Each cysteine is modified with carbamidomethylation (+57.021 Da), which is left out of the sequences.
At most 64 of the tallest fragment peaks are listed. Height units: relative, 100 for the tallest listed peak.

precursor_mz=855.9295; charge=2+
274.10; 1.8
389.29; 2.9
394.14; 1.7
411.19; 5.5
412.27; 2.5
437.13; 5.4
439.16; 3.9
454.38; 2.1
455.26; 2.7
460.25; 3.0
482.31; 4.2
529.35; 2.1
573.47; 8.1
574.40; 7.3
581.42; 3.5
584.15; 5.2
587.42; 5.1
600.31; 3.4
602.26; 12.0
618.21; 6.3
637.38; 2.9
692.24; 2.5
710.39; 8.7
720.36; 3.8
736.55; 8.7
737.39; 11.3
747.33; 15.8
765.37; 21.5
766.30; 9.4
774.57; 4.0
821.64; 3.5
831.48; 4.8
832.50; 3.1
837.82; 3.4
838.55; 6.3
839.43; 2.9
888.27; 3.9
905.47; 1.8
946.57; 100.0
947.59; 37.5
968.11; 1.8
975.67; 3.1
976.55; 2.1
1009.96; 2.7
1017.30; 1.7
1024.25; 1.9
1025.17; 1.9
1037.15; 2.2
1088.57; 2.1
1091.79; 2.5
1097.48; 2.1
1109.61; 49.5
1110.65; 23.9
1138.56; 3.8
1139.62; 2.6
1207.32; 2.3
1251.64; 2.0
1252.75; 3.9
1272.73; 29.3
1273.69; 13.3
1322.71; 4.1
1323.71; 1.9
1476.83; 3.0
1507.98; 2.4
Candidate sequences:
* FSGFYYPLYLAGQGK 0.99
Chemical formula: C85H115N17O21; Theoretical neutral mass: 1709.8453 Da; Error: -0.5 ppm; Intensity explained: 77%; Cleavages seen: 9 of 14; From protein: ribonucleoside-diphosphate reductase (nrdF, A0A0H3K6R4); Residues: 166-180; Species: Staphylococcus aureus; Precursor neutral mass: 1709.844 Da; Specificity: one end was not made by the enzyme
Peak labels:
274.10: b3-18
389.29: y4
411.19: a4
439.16: b4
460.25: y5
573.47: y6
584.15: b5-18
602.26: b5
710.39: y12^2+
736.55: y7
737.39: a6
747.33: b6-18
765.37: b6
766.30: b6 M+1
831.48: y8-18
946.57: y9
947.59: y9 M+1
1109.61: y10
1110.65: y10 M+1
1138.56: b9
1139.62: b9 M+1
1251.64: b10
1272.73: y11
1273.69: y11 M+1
1322.71: b11
1323.71: b11 M+1
1476.83: y13

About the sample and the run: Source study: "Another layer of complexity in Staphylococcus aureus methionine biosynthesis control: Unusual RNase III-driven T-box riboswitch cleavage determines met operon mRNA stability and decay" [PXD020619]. In terms of species, the sample is from Staphylococcus aureus subsp. aureus str. Newman. Recorded for this sample: strain: Newman; material: cells; medium: chemically defined medium without methionine; treatment: methionine addition after methionine deprivation; dose: 10 mM methionine. Proteins were subjected to digestion with trypsin. Fragment masses are of low resolution, good to about 0.5 m/z.